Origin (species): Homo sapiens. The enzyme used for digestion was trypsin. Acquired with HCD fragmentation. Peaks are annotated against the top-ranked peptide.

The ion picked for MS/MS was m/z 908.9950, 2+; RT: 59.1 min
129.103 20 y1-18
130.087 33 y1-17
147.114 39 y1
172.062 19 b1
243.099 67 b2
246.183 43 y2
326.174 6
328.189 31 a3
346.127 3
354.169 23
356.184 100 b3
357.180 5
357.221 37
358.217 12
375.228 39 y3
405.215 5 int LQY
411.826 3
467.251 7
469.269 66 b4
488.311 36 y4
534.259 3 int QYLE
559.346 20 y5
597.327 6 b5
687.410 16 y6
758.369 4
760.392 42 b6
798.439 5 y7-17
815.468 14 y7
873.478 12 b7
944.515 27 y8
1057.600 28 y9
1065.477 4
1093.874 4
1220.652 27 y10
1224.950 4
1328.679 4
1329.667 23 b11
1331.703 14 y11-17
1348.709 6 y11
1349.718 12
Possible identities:
#1 [Acetyl]-EALLQYLEQQALEVK: 99%
Mods: acetylation on the N-terminus | Error: +7.5 ppm | Matched intensity: 85% | Backbone bonds with an ion: 14 of 14 | Protein: Tropomodulin-4 (TMOD4, Q9NZQ9) | Species: Homo sapiens | Precursor neutral mass: 1815.975 Da